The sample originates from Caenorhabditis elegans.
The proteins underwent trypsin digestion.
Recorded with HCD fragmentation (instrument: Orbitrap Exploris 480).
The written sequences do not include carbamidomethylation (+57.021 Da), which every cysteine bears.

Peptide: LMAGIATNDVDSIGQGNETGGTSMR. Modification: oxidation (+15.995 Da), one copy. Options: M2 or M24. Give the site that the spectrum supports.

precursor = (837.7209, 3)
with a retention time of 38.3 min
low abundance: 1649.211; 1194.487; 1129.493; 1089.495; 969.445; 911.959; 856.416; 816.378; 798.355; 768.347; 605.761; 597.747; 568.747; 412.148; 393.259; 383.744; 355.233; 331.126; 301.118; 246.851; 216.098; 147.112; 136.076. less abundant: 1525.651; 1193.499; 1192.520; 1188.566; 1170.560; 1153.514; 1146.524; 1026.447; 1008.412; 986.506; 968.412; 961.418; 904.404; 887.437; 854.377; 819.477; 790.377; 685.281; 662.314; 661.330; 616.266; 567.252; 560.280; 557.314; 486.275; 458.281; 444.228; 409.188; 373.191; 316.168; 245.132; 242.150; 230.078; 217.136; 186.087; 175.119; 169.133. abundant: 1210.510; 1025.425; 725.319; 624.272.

M24 is the modified position, so the peptide reads LMAGIATNDVDSIGQGNETGGTSM[+15.9949]R. y6 at 624.272, y7 at 725.319 and y10 at 1025.425 can be explained by M24 but not by M2.

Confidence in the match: 99%
Fragment matches: y1 175.12 | y3 409.19 | y5 567.25 | y6 624.27 | y7 725.32 | y8 854.38 | y9 968.41 | y10 1025.43 | y12 1210.51 | y12++ 605.76 | y13++ 662.31 | y15 1525.65 | b2 245.13 | b3 316.17 | b4 373.19 | b5 486.28 | b6 557.31 | b9 887.44 | b10 986.51 | b12 1188.57 | y6-CH4SO 560.28 | y7-CH4SO 661.33 | y10-NH3 1008.41 | y12-H2O 1192.52 | y12-NH3 1193.50 | y22-H2O++ 1089.50 | b12-H2O 1170.56 | a2 217.14 | a5 458.28 | GQ internal 186.09 | TN internal 216.10 | ND internal 230.08 | AGI internal 242.15 | TND internal 331.13